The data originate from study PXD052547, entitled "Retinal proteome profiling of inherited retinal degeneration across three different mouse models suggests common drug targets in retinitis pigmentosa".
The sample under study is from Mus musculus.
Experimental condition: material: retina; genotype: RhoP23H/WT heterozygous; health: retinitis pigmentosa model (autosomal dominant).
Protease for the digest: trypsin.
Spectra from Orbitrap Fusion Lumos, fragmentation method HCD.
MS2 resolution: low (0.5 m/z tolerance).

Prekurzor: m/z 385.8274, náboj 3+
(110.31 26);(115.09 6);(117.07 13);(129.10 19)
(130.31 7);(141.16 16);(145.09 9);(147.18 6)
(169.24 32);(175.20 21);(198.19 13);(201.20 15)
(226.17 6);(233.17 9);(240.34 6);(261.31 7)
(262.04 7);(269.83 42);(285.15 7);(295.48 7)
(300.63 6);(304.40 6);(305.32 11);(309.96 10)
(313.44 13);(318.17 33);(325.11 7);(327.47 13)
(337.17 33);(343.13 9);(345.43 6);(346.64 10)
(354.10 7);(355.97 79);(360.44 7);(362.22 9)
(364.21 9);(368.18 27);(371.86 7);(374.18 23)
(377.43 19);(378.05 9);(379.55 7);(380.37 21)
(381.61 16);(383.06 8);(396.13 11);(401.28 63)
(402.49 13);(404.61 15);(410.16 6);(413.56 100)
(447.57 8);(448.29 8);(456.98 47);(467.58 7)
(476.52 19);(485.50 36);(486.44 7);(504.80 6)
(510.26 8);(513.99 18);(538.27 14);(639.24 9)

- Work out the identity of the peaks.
  175.20: y1 +R, 304.40: y2 +E, 401.28: y3 +P, 201.20: y3 2+, 538.27: y4 +H, 269.83: y4 2+, 327.47: y5 2+ +D, 355.97: y6 2+ +G, 413.56: y7 2+ +D, 456.98: y8 2+ +S, 485.50: y9 2+ +G, 513.99: y10 2+ +G, 343.13: y10 3+, 309.96: b7 2+, 378.05: b8 2+ +H, 226.17: b3-H2O, 110.31: immonium H

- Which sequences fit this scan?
  EGGSDGDHPER (confidence 99%)